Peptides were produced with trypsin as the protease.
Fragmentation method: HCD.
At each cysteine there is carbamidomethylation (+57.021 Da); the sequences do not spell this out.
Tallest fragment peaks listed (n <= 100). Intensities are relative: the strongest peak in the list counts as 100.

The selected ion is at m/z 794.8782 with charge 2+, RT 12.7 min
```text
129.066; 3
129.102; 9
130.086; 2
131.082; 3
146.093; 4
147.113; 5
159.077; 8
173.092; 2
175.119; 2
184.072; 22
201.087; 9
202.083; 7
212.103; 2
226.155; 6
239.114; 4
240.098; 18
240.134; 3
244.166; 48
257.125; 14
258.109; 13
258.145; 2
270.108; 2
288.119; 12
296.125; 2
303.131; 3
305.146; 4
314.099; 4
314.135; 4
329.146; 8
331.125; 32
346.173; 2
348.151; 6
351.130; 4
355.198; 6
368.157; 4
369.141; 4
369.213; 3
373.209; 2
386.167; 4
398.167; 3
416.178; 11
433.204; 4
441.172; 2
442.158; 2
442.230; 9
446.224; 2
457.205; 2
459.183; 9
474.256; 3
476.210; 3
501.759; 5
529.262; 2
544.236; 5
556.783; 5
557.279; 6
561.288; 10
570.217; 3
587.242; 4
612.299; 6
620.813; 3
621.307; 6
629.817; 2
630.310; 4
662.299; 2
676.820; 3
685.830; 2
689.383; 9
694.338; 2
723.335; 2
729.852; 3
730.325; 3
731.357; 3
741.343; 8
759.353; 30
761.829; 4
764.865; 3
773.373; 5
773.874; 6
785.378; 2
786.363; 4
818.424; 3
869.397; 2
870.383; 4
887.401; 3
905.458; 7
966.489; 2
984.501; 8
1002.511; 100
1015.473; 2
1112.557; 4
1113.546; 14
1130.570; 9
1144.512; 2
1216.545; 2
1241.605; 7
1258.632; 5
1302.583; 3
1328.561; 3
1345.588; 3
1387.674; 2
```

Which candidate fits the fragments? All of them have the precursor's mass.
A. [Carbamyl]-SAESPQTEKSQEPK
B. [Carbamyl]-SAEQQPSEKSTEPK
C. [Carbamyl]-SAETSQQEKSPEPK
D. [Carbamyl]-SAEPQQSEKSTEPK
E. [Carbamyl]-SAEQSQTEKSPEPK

B, [Carbamyl]-SAEQQPSEKSTEPK. b and y ions matched to peaks: 12 for A, 22 for B, 12 for C, 17 for D and 14 for E.

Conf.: almost certain
Annotated peaks: y1-H2O = 129.102; y1-NH3 = 130.086; y1 = 147.113; int. AE-CO = 173.092; b2-H2O = 184.072; int. AE = 201.087; b2 = 202.083; y2-H2O = 226.155; int. EQ-H2O = 240.098; int. EK-H2O = 240.134; y2 = 244.166; int. QQ = 257.125; int. EQ = 258.109; int. EK = 258.145; int. PSE-H2O = 296.125; a3 = 303.131; int. PSE = 314.135; int. AEQ = 329.146; b3 = 331.125; y3-H2O = 355.198; int. EQQ-H2O = 368.157; y3 = 373.209; int. EQQ = 386.167; b4-H2O = 441.172; b4-NH3 = 442.158; int. PSEK = 442.230; int. EKST = 446.224; int. AEQQ = 457.205; b4 = 459.183; y4 = 474.256; y9(2+) = 501.759; int. PSEKS = 529.262; y10-H2O(2+) = 556.783; y10-NH3(2+) = 557.279; y5 = 561.288; b5-NH3 = 570.217; b5 = 587.242; y11-H2O(2+) = 620.813; y11-NH3(2+) = 621.307; y11(2+) = 629.817; int. PSEKST = 630.310; y12-NH3(2+) = 685.830; y6 = 689.383; y12(2+) = 694.338; y13(2+) = 729.852; p-NH3(2+) = 786.363; y7 = 818.424; y8 = 905.458; y9-H2O = 984.501; y9 = 1002.511; y10-H2O = 1112.557; y10-NH3 = 1113.546; y10 = 1130.570; b11 = 1216.545; y11-NH3 = 1241.605; y11 = 1258.632; b12-NH3 = 1328.561; b12 = 1345.588; y12 = 1387.674